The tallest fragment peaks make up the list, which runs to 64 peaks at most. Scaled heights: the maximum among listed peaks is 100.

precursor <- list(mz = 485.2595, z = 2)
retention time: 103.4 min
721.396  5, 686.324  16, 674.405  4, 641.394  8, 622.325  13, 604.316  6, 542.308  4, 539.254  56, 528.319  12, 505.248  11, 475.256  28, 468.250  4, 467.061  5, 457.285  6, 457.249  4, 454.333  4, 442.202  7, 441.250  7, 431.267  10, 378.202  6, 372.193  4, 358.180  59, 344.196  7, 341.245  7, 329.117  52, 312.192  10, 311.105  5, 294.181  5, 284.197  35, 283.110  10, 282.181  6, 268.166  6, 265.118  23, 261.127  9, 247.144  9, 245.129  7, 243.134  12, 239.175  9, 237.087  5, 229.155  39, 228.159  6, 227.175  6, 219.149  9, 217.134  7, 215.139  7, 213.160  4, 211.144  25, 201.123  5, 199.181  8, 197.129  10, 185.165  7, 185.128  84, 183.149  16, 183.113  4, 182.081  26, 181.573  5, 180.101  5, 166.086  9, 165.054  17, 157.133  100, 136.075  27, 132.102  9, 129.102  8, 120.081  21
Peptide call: ALVFPLM(+15.99)Y (high, 99%)
Modified residues: oxidation on M7
Monoisotopic mass: 968.5041 Da
Precursor error: +0.3 ppm
Source protein: Succinate dehydrogenase cytochrome b560 subunit, mitochondrial (SDHC, Q99643)
Protein positions: 119-126
Organism: Homo sapiens
Observed mass: 968.504 Da
Stretches of unproven order: A1-L2
Peak identities:
182.081 y1
329.117 y2
442.202 y3
539.254 y4
686.324 y5
185.128 b2
284.197 b3
431.267 b4
528.319 b5
265.118 y2-CH4SO
311.105 y2-H2O
378.202 y3-CH4SO
475.256 y4-CH4SO
622.325 y5-CH4SO
721.396 y6-CH4SO
157.133 a2
183.149 int. PL-CO
185.165 int. LV-CO
211.144 int. PL
213.160 int. LV
217.134 int. FP-CO
219.149 int. VF-CO
245.129 int. FP
247.144 int. VF
261.127 int. LM(+15.99)
344.196 int. VFP
358.180 int. PLM(+15.99)
505.248 int. FPLM(+15.99)
120.081 immonium F
136.075 immonium Y

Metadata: The sample was obtained from Homo sapiens. The study determines cryo-EM structures of assembled TDP-43 filaments from prefrontal cortex of individuals with type A FTLD-TDP. Mass spectrometry of the sarkosyl-insoluble, pronase-treated filament fraction was used to identify post-translational modifications of assembled TDP-43. The two runs are STAGE-tip fractions of chymotryptic digests; there is no control group. Digestion was done with chymotrypsin. Spectra from Orbitrap Eclipse, fragmentation method HCD.